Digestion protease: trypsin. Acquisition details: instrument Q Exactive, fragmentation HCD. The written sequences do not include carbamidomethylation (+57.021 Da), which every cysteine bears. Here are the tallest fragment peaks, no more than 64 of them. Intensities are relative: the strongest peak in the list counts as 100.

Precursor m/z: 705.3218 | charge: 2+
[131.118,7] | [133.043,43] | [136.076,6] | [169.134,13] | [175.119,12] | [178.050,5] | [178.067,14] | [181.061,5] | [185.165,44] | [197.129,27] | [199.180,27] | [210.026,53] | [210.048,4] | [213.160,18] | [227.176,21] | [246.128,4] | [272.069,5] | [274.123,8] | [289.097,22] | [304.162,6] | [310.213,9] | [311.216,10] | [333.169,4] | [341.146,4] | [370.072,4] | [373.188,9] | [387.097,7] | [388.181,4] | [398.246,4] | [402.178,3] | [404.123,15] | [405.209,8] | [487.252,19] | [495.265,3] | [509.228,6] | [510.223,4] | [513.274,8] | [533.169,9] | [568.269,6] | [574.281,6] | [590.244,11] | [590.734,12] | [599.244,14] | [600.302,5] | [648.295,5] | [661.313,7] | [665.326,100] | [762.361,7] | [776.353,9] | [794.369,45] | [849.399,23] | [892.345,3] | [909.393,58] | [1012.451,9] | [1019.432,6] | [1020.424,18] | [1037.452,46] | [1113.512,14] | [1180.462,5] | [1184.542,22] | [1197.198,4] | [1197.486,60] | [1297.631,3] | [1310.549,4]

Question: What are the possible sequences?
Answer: VLCQDEPYTER [0.99]

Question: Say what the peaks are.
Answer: 175.119 is y1; 304.162 is y2; 405.209 is y3; 568.269 is y4; 665.326 is y5; 333.169 is y5++; 794.369 is y6; 909.393 is y7; 1037.452 is y8; 1197.486 is y9; 599.244 is y9++; 1310.549 is y10; 213.160 is b2; 373.188 is b3; 388.181 is y3-NH3; 648.295 is y5-NH3; 776.353 is y6-H2O; 1019.432 is y8-H2O; 1020.424 is y8-NH3; 510.223 is y8-H2O++; 1180.462 is y9-NH3; 590.244 is y9-H2O++; 590.734 is y9-NH3++; 185.165 is a2; 246.128 is int LC-CO; 274.123 is int LC; 289.097 is int CQ; 402.178 is int LCQ; 404.123 is int CQD; 533.169 is int CQDE; 133.043 is imm. C(cam); 136.076 is imm. Y